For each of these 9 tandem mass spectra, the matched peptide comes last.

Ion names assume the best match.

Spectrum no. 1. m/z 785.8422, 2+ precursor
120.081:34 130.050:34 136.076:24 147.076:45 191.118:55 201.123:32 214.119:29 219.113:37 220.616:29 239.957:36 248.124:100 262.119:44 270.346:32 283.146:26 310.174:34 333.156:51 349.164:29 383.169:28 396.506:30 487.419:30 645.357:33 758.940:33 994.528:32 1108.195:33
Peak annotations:
147.076  y1 +Q
248.124  y2 +T
219.113  b2 +AF
333.156  b3 +N
130.050  y1-NH3
191.118  a2
214.119  internal-NV
262.119  internal-FN
120.081  F immonium
First choice: AFNFNSEENVGNTQ - strong, 90%

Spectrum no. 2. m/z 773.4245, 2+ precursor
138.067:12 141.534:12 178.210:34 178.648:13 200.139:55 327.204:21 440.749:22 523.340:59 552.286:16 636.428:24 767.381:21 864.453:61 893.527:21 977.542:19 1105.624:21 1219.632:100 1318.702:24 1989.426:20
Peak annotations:
864.453  y7
977.542  y8 +L
1219.632  y10 +NQ
1318.702  y11 +V
327.204  b3 +NLV
552.286  b5-NH3
200.139  a2
First choice: NLVNQLYEALNVR - strong, 90%

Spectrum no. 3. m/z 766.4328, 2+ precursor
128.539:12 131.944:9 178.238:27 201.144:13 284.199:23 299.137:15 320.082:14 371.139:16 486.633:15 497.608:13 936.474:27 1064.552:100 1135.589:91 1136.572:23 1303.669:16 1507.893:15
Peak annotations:
936.474  y8
1064.552  y10 +GA
1135.589  y11 +A
284.199  b3 +IGI
First choice: IGILAGAGYQNVTVR - strong, 90%

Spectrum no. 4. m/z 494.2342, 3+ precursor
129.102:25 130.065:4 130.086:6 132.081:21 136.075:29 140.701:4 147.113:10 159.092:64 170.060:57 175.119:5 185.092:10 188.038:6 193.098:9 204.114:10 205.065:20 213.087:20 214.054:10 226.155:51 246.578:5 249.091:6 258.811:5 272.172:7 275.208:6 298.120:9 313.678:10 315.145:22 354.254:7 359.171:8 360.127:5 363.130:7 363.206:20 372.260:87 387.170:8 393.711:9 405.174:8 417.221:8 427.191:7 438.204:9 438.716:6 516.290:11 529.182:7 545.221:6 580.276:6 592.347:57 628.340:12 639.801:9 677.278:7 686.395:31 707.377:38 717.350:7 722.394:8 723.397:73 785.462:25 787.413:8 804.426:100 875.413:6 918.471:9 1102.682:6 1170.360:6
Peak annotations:
147.113  y1 +K
275.208  y2 +K
372.260  y3 +P
592.347  y5 +GY
707.377  y6 +D
804.426  y7 +P
918.471  y8 +N
315.145  b2 +WQ
677.278  b5 +TM(+15.99)N
129.102  y1-H2O
130.086  y1-NH3
354.254  y3-H2O
787.413  y7-NH3
393.711  y7-H2O++
298.120  b2-NH3
545.221  b4-H2O
185.092  internal-PD-CO
213.087  internal-PD
226.155  internal-PK
249.091  internal-TM(+15.99)
136.075  Y immonium
159.092  W immonium
First choice: WQTM(+15.99)NPDGYPKK - very strong, 99%

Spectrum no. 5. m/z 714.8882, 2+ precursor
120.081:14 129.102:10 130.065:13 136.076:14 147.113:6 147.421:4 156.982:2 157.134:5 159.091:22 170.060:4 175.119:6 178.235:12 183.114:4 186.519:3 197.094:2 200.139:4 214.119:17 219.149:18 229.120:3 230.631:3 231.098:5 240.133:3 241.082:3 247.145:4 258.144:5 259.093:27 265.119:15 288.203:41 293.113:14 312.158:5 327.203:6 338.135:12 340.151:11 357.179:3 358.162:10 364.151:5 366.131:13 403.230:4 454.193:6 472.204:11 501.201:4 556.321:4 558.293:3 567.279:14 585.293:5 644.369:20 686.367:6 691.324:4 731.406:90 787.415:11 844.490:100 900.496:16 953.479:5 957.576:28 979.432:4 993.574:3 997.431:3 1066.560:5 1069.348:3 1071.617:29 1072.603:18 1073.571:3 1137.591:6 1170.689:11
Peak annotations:
175.119  y1 +R
288.203  y2 +L
403.230  y3 +D
644.369  y6 +GAL
731.406  y7 +S
844.490  y8 +I
957.576  y9 +I
1071.617  y10 +N
1170.689  y11 +V
259.093  b2 +EE
358.162  b3 +V
472.204  b4 +N
585.293  b5 +I
241.082  b2-H2O
340.151  b3-H2O
454.193  b4-H2O
567.279  b5-H2O
231.098  a2
214.119  internal-VN
229.120  internal-EV
240.133  internal-ISG-H2O
258.144  internal-ISG
327.203  internal-VNI
357.179  internal-GALD
First choice: EEVNIISGALDLR - very strong, 99%

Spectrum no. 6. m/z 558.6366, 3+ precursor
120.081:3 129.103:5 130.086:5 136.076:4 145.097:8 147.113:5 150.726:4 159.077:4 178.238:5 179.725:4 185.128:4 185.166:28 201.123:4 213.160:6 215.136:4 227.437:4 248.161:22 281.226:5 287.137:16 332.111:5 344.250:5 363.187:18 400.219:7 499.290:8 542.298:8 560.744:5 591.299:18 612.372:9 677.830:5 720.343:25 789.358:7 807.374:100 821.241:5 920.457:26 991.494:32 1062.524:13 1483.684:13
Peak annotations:
147.113  y1 +K
248.161  y2 +T
363.187  y3 +D
591.299  y5 +DI
720.343  y6 +E
807.374  y7 +S
920.457  y8 +L
991.494  y9 +A
1062.524  y10 +A
213.160  b2 +VL
499.290  b5 +SAQ
612.372  b6 +L
129.103  y1-H2O
130.086  y1-NH3
789.358  y7-H2O
185.166  a2
159.077  internal-SA
185.128  internal-LA
201.123  internal-LS
287.137  internal-SAQ
332.111  internal-SED
400.219  internal-LSAQ
First choice: VLSAQLAALSEDIDTK - very strong, 99%

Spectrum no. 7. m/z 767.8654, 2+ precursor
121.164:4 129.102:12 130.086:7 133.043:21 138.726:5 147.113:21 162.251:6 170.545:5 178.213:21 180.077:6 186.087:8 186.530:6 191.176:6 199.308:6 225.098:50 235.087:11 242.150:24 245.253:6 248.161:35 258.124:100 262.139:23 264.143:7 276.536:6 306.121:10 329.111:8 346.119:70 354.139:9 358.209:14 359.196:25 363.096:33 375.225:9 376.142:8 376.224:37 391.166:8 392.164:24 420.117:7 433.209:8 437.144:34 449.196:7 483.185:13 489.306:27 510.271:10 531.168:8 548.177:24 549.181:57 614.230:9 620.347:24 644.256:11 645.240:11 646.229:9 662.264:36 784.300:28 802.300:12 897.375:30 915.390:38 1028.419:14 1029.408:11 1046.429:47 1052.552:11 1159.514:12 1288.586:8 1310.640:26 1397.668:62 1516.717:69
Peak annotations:
147.113  y1 +K
248.161  y2 +T
376.224  y3 +Q
489.306  y4 +L
620.347  y5 +M
1052.552  y9
1310.640  y11 +EE
1397.668  y12 +S
225.098  b2 +HS
354.139  b3 +E
483.185  b4 +E
614.230  b5 +M
802.300  b7 +ST
915.390  b8 +I
1046.429  b9 +M
1159.514  b10 +L
129.102  y1-H2O
130.086  y1-NH3
358.209  y3-H2O
359.196  y3-NH3
784.300  b7-H2O
897.375  b8-H2O
449.196  b8-H2O++
1028.419  b9-H2O
242.150  internal-LQ
433.209  internal-MSTI
First choice: HSEEMSTIMLQTK - very strong, 99%

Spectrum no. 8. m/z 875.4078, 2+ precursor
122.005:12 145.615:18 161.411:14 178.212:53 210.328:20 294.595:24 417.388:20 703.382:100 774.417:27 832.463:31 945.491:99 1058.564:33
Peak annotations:
703.382  y6
774.417  y7 +A
945.491  y9 +GN
1058.564  y10 +L
First choice: VC(+57.02)GSGC(+57.02)ALGNAPLMQSK - strong, 90%

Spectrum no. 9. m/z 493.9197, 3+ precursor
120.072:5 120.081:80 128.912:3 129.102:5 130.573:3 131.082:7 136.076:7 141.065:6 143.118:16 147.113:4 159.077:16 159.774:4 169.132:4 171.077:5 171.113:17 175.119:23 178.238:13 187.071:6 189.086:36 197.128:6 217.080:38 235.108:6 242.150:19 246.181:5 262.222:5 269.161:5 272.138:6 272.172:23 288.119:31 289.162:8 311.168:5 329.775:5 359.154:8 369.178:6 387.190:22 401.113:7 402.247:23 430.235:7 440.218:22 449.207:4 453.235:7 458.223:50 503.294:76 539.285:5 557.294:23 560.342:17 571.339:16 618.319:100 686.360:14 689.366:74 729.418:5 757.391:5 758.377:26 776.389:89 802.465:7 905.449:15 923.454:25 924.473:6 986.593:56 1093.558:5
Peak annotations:
175.119  y1 +R
289.162  y2 +N
402.247  y3 +L
503.294  y4 +T
618.319  y5 +D
689.366  y6 +A
776.389  y7 +S
923.454  y8 +F
1093.558  y10 +AV
217.080  b2 +SE
288.119  b3 +A
387.190  b4 +V
458.223  b5 +A
557.294  b6 +V
272.138  y2-NH3
758.377  y7-H2O
905.449  y8-H2O
369.178  b4-H2O
440.218  b5-H2O
539.285  b6-H2O
686.360  b7-H2O
189.086  a2
131.082  internal-SA-CO
141.065  internal-SA-H2O
143.118  internal-AV-CO
159.077  internal-SA
171.113  internal-AV
187.071  internal-AD
235.108  internal-FS
242.150  internal-AVA
120.081  F immonium
First choice: SEAVAVFSADTLNR - very strong, 99%

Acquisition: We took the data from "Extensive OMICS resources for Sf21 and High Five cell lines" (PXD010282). Species in the dataset: Spodoptera frugiperda and Trichoplusia ni. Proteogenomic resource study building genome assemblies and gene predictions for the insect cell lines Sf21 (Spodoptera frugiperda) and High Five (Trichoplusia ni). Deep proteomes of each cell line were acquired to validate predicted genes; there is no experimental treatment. Proteins were digested with trypsin. Peaks come from MaxQuant's processed lists, in which most multiply charged fragments are given as 1+.